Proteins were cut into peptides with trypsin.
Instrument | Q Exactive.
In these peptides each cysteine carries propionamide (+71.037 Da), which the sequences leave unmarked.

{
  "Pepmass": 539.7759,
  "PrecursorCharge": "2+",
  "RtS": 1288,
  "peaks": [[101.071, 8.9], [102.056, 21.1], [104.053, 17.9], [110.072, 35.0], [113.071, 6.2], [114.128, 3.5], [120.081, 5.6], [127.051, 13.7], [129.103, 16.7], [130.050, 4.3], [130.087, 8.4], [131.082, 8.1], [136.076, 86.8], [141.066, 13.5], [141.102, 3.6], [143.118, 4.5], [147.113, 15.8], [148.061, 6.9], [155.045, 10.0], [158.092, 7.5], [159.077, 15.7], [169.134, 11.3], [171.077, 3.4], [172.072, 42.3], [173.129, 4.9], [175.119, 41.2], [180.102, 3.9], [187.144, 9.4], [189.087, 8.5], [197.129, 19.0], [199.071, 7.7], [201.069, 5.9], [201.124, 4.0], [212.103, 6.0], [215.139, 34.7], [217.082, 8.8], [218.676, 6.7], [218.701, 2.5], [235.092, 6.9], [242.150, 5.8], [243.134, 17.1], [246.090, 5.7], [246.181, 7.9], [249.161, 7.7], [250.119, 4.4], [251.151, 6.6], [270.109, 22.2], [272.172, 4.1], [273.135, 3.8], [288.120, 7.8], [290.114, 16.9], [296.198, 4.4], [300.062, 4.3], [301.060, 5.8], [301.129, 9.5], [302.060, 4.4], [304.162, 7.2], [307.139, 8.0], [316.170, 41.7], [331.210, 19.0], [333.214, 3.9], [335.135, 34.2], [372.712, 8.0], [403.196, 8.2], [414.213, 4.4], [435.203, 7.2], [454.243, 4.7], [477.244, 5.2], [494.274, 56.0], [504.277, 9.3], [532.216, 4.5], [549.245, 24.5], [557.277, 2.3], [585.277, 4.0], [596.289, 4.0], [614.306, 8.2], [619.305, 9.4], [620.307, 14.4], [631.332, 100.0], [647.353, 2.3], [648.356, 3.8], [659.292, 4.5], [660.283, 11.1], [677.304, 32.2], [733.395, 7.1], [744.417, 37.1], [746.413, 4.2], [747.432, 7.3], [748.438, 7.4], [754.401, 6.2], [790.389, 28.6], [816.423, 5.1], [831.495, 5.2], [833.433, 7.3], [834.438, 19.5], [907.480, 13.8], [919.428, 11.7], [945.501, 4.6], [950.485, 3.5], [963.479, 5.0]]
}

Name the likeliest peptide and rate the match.
  GNYIHYGVR	99%

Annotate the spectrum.
110.072 -> imm. H; 136.076 -> imm. Y; 155.045 -> b2-NH3; 158.092 -> y1-NH3; 172.072 -> b2; 175.119 -> y1; 251.151 -> internal IH; 273.135 -> internal HY-CO; 301.129 -> internal HY; 307.139 -> a3; 316.170 -> y5++; 331.210 -> y3; 335.135 -> b3; 372.712 -> y6++; 414.213 -> internal YIH; 454.243 -> y7++; 477.244 -> y4-NH3; 494.274 -> y4; 585.277 -> b5; 614.306 -> y5-NH3; 631.332 -> y5; 744.417 -> y6; 907.480 -> y7

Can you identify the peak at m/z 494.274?
mz=494.274; ion=y4; description=the last 4 residues (YGVR), charge 1+

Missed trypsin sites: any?
Zero.

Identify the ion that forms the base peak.
It is y5 at m/z 631.332: the last 5 residues (HYGVR), charge 1+.